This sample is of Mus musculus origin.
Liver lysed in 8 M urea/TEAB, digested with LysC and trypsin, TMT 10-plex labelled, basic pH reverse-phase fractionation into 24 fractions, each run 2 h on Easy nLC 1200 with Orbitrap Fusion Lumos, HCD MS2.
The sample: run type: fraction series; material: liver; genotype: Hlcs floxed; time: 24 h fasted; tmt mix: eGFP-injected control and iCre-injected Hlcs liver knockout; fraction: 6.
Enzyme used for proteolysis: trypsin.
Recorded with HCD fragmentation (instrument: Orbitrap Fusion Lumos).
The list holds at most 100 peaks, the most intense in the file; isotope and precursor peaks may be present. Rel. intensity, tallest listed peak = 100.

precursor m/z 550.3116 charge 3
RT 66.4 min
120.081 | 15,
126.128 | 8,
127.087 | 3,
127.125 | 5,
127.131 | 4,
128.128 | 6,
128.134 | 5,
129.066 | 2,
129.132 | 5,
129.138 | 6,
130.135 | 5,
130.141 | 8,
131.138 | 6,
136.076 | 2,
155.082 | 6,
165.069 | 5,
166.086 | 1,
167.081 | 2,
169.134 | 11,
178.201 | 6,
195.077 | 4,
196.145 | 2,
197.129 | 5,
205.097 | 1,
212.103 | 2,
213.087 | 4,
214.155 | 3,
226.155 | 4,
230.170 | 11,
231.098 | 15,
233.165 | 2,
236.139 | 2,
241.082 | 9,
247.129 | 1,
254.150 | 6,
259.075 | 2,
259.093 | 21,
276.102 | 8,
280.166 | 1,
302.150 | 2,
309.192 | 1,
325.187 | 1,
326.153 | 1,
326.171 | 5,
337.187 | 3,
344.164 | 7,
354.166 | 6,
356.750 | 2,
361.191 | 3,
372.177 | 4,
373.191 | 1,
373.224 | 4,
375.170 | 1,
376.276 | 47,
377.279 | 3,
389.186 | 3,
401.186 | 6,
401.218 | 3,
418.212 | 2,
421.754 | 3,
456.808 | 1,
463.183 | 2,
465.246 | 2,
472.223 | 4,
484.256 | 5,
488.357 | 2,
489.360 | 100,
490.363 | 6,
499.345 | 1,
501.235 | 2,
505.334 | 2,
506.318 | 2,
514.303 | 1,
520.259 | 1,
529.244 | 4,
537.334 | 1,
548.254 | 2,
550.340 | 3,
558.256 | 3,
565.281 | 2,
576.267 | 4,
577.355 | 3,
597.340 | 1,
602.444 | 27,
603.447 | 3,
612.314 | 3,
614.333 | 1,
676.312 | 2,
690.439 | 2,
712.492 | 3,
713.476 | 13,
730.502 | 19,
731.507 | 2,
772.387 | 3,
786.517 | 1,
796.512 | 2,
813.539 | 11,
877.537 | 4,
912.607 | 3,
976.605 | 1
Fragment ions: 376.28 = y1, 489.36 = y2, 602.44 = y3, 730.50 = y4, 877.54 = y5, 976.61 = y6, 537.33 = y7²⁺, 259.09 = b2, 372.18 = b3, 576.27 = b5, 772.39 = b7, 712.49 = y4-H2O, 713.48 = y4-NH3, 813.54 = y5-CH4SO, 912.61 = y6-CH4SO, 505.33 = y7-CH4SO²⁺, 241.08 = b2-H2O, 354.17 = b3-H2O, 501.24 = b4-H2O, 558.26 = b5-H2O, 231.10 = a2, 127.09 = internal GP-CO, 155.08 = internal GP, 169.13 = internal PV-CO, 197.13 = internal PV, 205.10 = internal FG, 254.15 = internal GPV, 276.10 = internal M[Oxidation]Q, 302.15 = internal FGP, 344.16 = internal PVM[Oxidation], 375.17 = internal VM[Oxidation]Q, 389.19 = internal M[Oxidation]QI, 401.19 = internal GPVM[Oxidation], 401.22 = internal FGPV, 472.22 = internal PVM[Oxidation]Q, 120.08 = imm(F), 230.17 = intact tag, 126.13 = tag reporter, 127.13 = tag reporter, 127.13 = tag reporter, 128.13 = tag reporter, 128.13 = tag reporter, 129.13 = tag reporter, 129.14 = tag reporter, 130.14 = tag reporter, 130.14 = tag reporter, 131.14 = tag reporter, 377.28 = y1 iso1, 490.36 = y2 iso1, 603.45 = y3 iso1, 731.51 = y4 iso1
Shortlist:
- EEIFGPVM[Oxidation]QILK[TMT6plex] - 0.99
Formula: C73[13C]4H126N15[15N]O21S; Calculated monoisotopic mass: 1647.9109 Da; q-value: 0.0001; Source protein: Aldehyde dehydrogenase, mitochondrial (Aldh2, P47738); Taxon: Mus musculus; Order taken from the database: F4-G5